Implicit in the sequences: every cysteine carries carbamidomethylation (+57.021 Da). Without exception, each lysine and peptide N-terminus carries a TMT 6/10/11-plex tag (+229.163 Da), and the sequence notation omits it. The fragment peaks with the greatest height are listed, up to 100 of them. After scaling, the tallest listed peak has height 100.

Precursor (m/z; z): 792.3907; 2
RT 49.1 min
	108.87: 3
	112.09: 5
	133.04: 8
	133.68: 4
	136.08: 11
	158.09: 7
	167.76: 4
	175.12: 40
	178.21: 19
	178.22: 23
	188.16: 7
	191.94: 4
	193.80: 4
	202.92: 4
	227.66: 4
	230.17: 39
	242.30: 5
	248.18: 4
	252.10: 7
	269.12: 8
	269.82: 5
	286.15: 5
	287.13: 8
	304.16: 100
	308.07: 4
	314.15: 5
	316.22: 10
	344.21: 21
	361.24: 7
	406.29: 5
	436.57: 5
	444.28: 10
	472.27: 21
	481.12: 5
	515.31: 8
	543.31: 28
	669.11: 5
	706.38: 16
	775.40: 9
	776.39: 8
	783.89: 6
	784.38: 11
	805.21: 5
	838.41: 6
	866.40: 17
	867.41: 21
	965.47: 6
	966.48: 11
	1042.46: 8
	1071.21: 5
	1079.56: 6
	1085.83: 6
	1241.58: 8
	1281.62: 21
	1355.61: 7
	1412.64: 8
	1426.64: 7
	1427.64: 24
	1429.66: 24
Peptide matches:
  NQAYCVLSDER [0.99]
Error: +3.5 ppm; Share of listed intensity explained: 52%; Bonds covered: 8 of 10; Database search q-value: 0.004; Order taken from the database: L7-D9
Assignments:
112.09: R-NH3 immonium
133.04: C(cam) immonium
136.08: Y immonium
158.09: y1-NH3
175.12: y1
230.17: intact tag
286.15: y2-H2O
287.13: y2-NH3
304.16: y2
316.22: a1
344.21: b1
444.28: a2
472.27: b2
515.31: a3
543.31: b3
706.38: b4
838.41: a5
866.40: b5
965.47: b6

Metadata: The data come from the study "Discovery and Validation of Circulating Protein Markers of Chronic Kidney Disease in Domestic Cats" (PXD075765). The sample analysed here came from Felis catus. Protein digestion was performed with trypsin. MS instrument: Orbitrap Fusion Lumos.